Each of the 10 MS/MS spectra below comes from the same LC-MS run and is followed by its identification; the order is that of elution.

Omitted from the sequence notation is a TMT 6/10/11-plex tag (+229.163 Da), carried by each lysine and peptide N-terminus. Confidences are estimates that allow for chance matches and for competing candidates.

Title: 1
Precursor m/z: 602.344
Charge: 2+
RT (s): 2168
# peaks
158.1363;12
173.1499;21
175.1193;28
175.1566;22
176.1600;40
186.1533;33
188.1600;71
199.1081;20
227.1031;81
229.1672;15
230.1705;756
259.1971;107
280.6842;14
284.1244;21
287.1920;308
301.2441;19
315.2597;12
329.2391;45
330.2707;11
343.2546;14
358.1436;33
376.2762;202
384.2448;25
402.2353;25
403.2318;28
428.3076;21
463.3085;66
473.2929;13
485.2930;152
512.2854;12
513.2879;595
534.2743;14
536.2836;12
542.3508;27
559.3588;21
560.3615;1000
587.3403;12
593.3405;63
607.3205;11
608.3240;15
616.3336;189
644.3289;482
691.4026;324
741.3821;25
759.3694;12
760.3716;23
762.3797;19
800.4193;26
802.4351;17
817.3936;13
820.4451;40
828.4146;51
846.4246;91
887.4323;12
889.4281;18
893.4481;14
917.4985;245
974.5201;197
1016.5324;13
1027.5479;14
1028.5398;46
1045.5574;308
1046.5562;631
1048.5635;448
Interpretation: GPEMPSK [99%]
Peak labels:
mz,ion
560.3615,y3
230.1705,whole tag
513.2879,b3
644.3289,b4
691.4026,y4
287.1920,b1
917.4985,y6
376.2762,y1
616.3336,a4
485.2930,a3
259.1971,a1
227.1031,internal PE
463.3085,y2
593.3405,parent-H2O++
828.4146,b6
820.4451,y5
358.1436,internal PEM
542.3508,y3-H2O
800.4193,a6
384.2448,b2
741.3821,b5
199.1081,internal PE-CO
802.4351,y5-H2O

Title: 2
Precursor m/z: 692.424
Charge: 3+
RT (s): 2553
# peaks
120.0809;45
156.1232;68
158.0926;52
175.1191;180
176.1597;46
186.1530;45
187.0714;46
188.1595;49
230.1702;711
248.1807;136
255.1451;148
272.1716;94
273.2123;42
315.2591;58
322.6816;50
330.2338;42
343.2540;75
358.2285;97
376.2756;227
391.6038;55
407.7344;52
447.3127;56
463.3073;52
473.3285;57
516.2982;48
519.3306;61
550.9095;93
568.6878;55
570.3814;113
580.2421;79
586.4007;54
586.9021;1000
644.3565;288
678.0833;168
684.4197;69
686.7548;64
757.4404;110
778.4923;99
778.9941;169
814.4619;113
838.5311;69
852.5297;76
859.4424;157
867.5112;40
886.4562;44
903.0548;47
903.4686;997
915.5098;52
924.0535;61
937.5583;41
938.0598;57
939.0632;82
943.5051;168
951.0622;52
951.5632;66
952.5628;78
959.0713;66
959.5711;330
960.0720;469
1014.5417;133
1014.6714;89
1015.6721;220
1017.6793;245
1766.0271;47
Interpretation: IKKDPTANFTPR [90%]
Peak labels:
mz,ion
586.9021,b4++
903.4686,y8
230.1702,whole tag
175.1191,y1
778.9941,b8++ 13C
255.1451,y2-NH3
778.4923,b8++
272.1716,y2
343.2540,b1
686.7548,parent-NH3+++
315.2591,a1
158.0926,y1-NH3
120.0809,F immonium

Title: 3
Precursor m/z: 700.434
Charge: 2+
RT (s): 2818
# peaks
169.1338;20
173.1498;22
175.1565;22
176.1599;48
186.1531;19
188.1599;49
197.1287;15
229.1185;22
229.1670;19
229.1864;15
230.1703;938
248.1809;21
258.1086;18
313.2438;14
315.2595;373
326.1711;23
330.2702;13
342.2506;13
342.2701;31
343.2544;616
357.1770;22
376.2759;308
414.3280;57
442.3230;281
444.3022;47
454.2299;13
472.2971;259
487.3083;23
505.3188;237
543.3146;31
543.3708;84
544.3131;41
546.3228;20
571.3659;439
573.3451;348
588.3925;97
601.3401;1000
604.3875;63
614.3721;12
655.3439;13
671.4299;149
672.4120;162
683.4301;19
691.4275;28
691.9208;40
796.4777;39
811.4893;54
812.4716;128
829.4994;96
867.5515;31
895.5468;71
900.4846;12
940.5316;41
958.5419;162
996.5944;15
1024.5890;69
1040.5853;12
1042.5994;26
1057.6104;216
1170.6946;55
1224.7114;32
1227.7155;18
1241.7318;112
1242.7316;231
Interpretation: IVEQPVEK [99%]
Peak labels:
mz,ion
230.1703,whole tag
343.2544,b1
571.3659,b3
315.2595,a1
376.2759,y1
442.3230,b2
505.3188,y2
1057.6104,y7
958.5419,y6
812.4716,y5-NH3
829.4994,y5
543.3708,a3
895.5468,b6
1024.5890,b7
604.3875,y3
414.3280,a2
811.4893,y5-H2O
940.5316,y6-H2O
691.9208,parent-NH3++
796.4777,b5
867.5515,a6
691.4275,parent-H2O++
326.1711,internal PVE
487.3083,y2-H2O
229.1185,internal VE
357.1770,internal VEQ
169.1338,internal PV-CO
683.4301,y4-H2O
258.1086,internal EQ
996.5944,a7
197.1287,internal PV
454.2299,internal VEQP
1040.5853,y7-NH3

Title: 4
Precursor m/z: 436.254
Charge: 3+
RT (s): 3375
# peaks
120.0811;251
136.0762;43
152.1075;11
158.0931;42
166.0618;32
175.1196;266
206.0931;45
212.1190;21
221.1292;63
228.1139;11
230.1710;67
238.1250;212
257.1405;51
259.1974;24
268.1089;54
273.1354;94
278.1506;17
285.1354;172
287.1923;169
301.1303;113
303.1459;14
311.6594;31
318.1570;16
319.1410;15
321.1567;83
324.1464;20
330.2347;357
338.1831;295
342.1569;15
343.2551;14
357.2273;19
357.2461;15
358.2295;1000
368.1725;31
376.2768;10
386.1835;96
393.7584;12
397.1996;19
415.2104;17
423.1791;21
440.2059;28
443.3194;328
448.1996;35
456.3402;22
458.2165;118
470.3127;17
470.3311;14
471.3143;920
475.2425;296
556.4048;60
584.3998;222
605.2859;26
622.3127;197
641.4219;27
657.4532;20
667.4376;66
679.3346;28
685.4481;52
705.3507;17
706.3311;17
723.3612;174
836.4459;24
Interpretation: GALLTFHYR [99%]
Peak labels:
mz,ion
358.2295,b2
471.3143,b3
330.2347,a2
443.3194,a3
475.2425,y3
338.1831,y2
175.1196,y1
120.0811,F immonium
584.3998,b4
238.1250,y3++
622.3127,y4
723.3612,y5
285.1354,internal FH
287.1923,b1
458.2165,y3-NH3
301.1303,internal HY
386.1835,internal TFH
273.1354,internal HY-CO
321.1567,y2-NH3
230.1710,whole tag
667.4376,b5-H2O
556.4048,a4
685.4481,b5
257.1405,internal FH-CO
136.0762,Y immonium
158.0931,y1-NH3
448.1996,internal FHY
368.1725,internal TFH-H2O
311.6594,y4++
605.2859,y4-NH3
836.4459,y6
259.1974,a1
657.4532,a5
705.3507,y5-H2O
706.3311,y5-NH3
303.1459,y4-NH3++

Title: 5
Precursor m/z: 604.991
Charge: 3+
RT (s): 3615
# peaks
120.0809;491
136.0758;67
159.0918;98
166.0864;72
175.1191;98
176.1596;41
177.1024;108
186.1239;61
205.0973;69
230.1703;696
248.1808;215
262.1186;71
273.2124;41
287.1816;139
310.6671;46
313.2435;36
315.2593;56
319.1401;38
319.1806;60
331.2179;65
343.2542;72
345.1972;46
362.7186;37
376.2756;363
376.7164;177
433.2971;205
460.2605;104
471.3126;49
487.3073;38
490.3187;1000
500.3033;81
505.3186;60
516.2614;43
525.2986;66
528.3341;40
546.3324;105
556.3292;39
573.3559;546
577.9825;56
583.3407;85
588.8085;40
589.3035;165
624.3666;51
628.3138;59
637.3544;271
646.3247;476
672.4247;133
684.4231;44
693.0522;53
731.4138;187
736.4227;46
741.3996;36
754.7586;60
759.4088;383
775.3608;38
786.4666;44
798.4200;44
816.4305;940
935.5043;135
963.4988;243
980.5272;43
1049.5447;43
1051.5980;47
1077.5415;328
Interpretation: TEEGLGFNVM[+15.9949]GGK [99%]
Peak labels:
mz,ion
490.3187,y3
816.4305,b6
230.1703,whole tag
573.3559,y4-CH4SO
120.0809,F immonium
646.3247,b4
759.4088,b5
376.2756,y1
1077.5415,b8
637.3544,y4
963.4988,b7
433.2971,y2
731.4138,a5
589.3035,b3
287.1816,y4-CH4SO++
935.5043,a7
672.4247,y5-CH4SO
177.1024,internal GF-CO
460.2605,b2
262.1186,internal FN
205.0973,internal GF
331.2179,b1
319.1806,y4++
628.3138,b4-H2O
310.6671,y4-NH3++
736.4227,y5
786.4666,y6-CH4SO
798.4200,b6-H2O
1049.5447,a8
319.1401,internal GFN
741.3996,b5-H2O

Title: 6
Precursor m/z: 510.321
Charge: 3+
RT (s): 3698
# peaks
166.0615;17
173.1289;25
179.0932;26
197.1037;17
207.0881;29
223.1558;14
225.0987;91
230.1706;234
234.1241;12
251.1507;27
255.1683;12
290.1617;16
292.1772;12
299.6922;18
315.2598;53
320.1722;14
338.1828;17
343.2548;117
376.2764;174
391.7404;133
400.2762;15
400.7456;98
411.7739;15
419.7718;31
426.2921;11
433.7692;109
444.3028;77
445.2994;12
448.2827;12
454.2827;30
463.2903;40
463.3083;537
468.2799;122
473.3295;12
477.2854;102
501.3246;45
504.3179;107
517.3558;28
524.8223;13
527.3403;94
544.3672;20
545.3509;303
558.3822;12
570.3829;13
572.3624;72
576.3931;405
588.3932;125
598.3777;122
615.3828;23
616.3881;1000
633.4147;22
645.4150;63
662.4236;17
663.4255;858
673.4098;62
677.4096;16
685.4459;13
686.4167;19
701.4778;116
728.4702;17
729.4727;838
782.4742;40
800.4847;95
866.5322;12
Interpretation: ITTALHSLSK [99%]
Peak labels:
mz,ion
616.3881,b4
663.4255,y4
729.4727,b5
463.3083,y2
576.3931,y3
545.3509,b3
230.1706,whole tag
376.2764,y1
391.7404,y5-H2O++
588.3932,a4
598.3777,b4-H2O
468.2799,b7-H2O++
343.2548,b1
701.4778,a5
433.7692,b6++
504.3179,parent-H2O+++
477.2854,b7++
400.7456,y5++
800.4847,y5
527.3403,b3-H2O
225.0987,internal HS
444.3028,b2
645.4150,y4-H2O
315.2598,a1
782.4742,y5-H2O
207.0881,internal HS-H2O
517.3558,a3
251.1507,internal LH
197.1037,internal HS-CO
338.1828,internal LHS
223.1558,y2-H2O++
320.1722,internal LHS-H2O
524.8223,b8-H2O++
558.3822,y3-H2O
448.2827,y6-H2O++
445.2994,y2-H2O
866.5322,b6
426.2921,b2-H2O

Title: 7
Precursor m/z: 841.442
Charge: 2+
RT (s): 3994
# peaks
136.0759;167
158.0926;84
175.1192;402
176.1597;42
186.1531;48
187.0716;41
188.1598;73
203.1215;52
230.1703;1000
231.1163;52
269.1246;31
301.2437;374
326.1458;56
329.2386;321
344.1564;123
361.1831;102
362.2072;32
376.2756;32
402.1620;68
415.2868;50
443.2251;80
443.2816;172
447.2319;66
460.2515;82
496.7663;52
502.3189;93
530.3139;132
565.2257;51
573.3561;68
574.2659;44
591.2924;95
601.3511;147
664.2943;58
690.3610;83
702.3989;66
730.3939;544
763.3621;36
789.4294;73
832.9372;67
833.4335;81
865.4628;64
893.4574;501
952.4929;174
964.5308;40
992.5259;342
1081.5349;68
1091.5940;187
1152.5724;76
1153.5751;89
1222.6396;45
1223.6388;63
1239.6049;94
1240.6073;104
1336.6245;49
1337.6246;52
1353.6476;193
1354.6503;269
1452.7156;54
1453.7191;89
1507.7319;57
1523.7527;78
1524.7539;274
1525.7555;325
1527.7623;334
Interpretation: VNSAEYVVMVGER [99%]
Peak labels:
mz,ion
230.1703,whole tag
730.3939,b5
893.4574,b6
175.1192,y1
301.2437,a1
992.5259,b7
329.2386,b1
1354.6503,y12 13C
1353.6476,y12
1091.5940,b8
952.4929,y8
443.2816,b2
136.0759,Y immonium
601.3511,b4
530.3139,b3
344.1564,y3-NH3
1240.6073,y11 13C
361.1831,y3
591.2924,y5
1239.6049,y11
502.3189,a3
1153.5751,y10 13C
158.0926,y1-NH3
690.3610,y6
460.2515,y4
833.4335,parent-NH3++ 13C
443.2251,y4-NH3
1152.5724,y10
789.4294,y7
573.3561,a4
402.1620,internal NSAE
1081.5349,y9
832.9372,parent-NH3++
702.3989,a5
865.4628,a6
1223.6388,b9 13C
1337.6246,y12-NH3 13C
203.1215,internal VM-CO
231.1163,internal VM
415.2868,a2
1336.6245,y12-NH3
1222.6396,b9
574.2659,y5-NH3
187.0716,internal GE
964.5308,a7
362.2072,internal YVV

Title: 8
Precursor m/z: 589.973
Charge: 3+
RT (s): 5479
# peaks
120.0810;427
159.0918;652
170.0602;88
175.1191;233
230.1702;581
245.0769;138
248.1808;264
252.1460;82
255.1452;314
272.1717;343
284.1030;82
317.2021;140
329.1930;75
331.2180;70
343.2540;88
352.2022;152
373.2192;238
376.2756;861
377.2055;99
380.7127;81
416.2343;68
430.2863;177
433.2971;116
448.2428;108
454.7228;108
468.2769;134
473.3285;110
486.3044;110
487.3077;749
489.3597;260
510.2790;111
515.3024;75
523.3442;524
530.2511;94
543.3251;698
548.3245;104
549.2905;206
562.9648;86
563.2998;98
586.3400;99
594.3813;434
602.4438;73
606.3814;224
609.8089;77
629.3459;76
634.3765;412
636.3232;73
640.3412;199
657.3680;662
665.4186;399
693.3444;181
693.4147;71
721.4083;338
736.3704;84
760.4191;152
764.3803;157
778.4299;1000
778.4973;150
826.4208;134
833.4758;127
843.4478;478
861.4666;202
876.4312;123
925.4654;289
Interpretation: SLGFSGM[+15.9949]WNGLTPR [99%]
Peak labels:
mz,ion
778.4299,b6
487.3077,b3
543.3251,y5
657.3680,y6
159.0918,W immonium
230.1702,whole tag
843.4478,y7
120.0810,F immonium
634.3765,b4
272.1717,y2
721.4083,b5
255.1452,y2-NH3
925.4654,b7
373.2192,y3
175.1191,y1
606.3814,a4
861.4666,b7-CH4SO
640.3412,y6-NH3
430.2863,b2
760.4191,b6-H2O
317.2021,b1
826.4208,y7-NH3
486.3044,y4
693.4147,a5

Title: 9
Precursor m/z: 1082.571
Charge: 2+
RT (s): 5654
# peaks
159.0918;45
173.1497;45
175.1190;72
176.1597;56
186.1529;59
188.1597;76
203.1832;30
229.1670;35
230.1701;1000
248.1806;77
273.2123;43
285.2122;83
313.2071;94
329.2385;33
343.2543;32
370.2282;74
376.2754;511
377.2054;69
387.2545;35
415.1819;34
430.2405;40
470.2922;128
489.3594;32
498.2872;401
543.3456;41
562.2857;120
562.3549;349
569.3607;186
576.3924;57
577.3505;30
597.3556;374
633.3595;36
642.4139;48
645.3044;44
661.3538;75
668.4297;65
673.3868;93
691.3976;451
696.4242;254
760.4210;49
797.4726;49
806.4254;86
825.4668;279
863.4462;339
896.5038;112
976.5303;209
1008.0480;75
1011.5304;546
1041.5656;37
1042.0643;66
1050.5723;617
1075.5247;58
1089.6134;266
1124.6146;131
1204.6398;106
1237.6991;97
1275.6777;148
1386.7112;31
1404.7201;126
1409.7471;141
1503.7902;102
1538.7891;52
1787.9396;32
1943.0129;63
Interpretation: M[+15.9949]GQVVEADILGDEWK [99%]
Peak labels:
mz,ion
230.1701,whole tag
1050.5723,parent-CH4SO++
1011.5304,b8-CH4SO
376.2754,y1
691.3976,y3
498.2872,b3-CH4SO
597.3556,b4-CH4SO
562.3549,y2
863.4462,y5
825.4668,b6-CH4SO
1089.6134,y7
696.4242,b5-CH4SO
976.5303,y6
1275.6777,y9
1409.7471,b12-CH4SO
1124.6146,b9-CH4SO
1404.7201,y10
562.2857,b3
896.5038,b7-CH4SO
1204.6398,y8
1503.7902,y11
1237.6991,b10-CH4SO
673.3868,y3-H2O
806.4254,y4
661.3538,b4
370.2282,b2-CH4SO
377.2054,b1
1075.5247,b8
1538.7891,b13-CH4SO
760.4210,b5
159.0918,W immonium
633.3595,a4
415.1819,internal VEAD
1787.9396,y14
1386.7112,y10-H2O

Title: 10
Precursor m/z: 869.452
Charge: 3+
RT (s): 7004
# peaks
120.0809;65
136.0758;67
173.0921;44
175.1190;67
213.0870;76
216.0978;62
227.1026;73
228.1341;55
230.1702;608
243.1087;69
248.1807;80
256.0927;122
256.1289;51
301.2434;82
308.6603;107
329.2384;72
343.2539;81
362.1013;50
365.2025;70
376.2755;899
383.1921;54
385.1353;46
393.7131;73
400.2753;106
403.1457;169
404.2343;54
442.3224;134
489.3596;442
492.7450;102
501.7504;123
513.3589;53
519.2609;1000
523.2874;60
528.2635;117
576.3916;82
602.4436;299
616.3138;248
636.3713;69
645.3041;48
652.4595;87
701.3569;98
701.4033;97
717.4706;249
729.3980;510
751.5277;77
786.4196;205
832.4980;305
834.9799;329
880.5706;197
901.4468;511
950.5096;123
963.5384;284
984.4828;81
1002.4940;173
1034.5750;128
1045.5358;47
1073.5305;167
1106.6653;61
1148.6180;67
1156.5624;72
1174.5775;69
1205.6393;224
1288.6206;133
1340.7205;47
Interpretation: SSDPLGDTATNLGNAMDDLIK [99%]
Peak labels:
mz,ion
519.2609,b3
376.2755,y1
230.1702,whole tag
901.4468,b7
729.3980,b5
489.3596,y2
832.4980,y5
602.4436,y3
963.5384,y6
717.4706,y4
616.3138,b4
1205.6393,y9
786.4196,b6
1002.4940,b8
1073.5305,b9
1288.6206,b11
1034.5750,y7
701.4033,a5
984.4828,b8-H2O
213.0870,internal DP
1156.5624,b10-H2O
243.1087,internal GNA
1174.5775,b10
1148.6180,y8
216.0978,internal TN
228.1341,internal NL
404.2343,b2
383.1921,internal DPLG
362.1013,internal MDD
1045.5358,a9
173.0921,internal TA

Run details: Sampled organism(s): Drosophila melanogaster. The sample: run type: fraction series; strain: w1118; material: thorax (skeletal muscle), male; mixed conditions: age 1 week and 8 weeks; fraction: 15. The digestion used trypsin. Spectra from Orbitrap Fusion, fragmentation method HCD.